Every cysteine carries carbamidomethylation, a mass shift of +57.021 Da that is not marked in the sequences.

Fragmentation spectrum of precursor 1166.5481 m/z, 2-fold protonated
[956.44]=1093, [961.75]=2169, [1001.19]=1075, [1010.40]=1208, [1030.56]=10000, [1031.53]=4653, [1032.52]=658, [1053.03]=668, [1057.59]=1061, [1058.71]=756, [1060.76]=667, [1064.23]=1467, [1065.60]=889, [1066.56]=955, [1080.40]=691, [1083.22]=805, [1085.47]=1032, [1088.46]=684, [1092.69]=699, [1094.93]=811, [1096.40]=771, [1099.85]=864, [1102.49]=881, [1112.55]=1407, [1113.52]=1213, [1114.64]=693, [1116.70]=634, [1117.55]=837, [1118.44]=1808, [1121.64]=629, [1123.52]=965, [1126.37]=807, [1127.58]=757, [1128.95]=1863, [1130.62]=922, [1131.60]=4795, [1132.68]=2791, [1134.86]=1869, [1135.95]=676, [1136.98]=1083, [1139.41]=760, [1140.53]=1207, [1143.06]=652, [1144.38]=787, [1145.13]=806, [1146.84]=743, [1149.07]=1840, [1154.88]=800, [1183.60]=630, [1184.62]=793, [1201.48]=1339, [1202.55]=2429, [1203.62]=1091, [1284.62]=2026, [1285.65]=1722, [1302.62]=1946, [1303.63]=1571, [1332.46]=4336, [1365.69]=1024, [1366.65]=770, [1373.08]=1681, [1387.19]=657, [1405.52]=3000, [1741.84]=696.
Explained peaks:
1030.56  y10
1131.60  y11 +T
1202.55  y12 +A
1365.69  y13 +Y
1001.19  y18 2+
1057.59  y19 2+ +L
1130.62  b9
1201.48  b10 +A
1302.62  b11 +T
1112.55  b9-H2O
1183.60  b10-H2O
1284.62  b11-H2O
1741.84  b16-H2O
1102.49  a9
1031.53  y10 iso1
1132.68  y11 iso1
1203.62  y12 iso1
1285.65  b11-H2O iso1
1303.63  b11 iso1
1366.65  y13 iso1
Likeliest peptide: FALLM[Oxidation]TNCYATPSSN[Deamidated]ATDPLK, favoured, 75%
Observed mass: 2331.082 Da

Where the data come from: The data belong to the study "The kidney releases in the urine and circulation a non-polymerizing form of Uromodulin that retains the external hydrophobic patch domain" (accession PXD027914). The sample was prepared from Homo sapiens. Experimental condition: method: Orbitrap Fusion Lumos, trypsin digest, CID. Proteins were proteolysed with trypsin. The experiment used CID for fragmentation. The fragment scans are low resolution (about ±0.5 m/z).